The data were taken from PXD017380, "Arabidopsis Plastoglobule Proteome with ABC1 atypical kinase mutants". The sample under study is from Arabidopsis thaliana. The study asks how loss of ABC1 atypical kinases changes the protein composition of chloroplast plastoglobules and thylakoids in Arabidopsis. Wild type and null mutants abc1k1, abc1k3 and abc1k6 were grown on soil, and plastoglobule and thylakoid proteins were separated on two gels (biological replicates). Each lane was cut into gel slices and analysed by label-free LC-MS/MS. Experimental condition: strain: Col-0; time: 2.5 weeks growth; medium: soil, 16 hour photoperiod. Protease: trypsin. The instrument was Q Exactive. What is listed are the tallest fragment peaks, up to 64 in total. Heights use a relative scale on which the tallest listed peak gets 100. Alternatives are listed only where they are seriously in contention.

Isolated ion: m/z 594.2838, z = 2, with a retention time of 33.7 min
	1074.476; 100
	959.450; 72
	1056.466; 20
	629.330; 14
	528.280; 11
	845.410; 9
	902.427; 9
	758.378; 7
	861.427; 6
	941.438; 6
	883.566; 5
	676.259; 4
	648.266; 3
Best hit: IDGGSETFSFK
Certainty: 0.99
Chemical formula: C53H78N12O19 | Calculated monoisotopic mass: 1186.5506 Da | Error: +2.0 ppm | Bonds covered: 7 of 10 | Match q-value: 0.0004 | Precursor neutral mass: 1186.553 Da | Peptide ends: one end was not made by the enzyme
Annotation:
* 528.280 = y4
* 629.330 = y5
* 758.378 = y6
* 845.410 = y7
* 902.427 = y8
* 941.438 = y9-H2O
* 959.450 = y9
* 1056.466 = y10-H2O
* 1074.476 = y10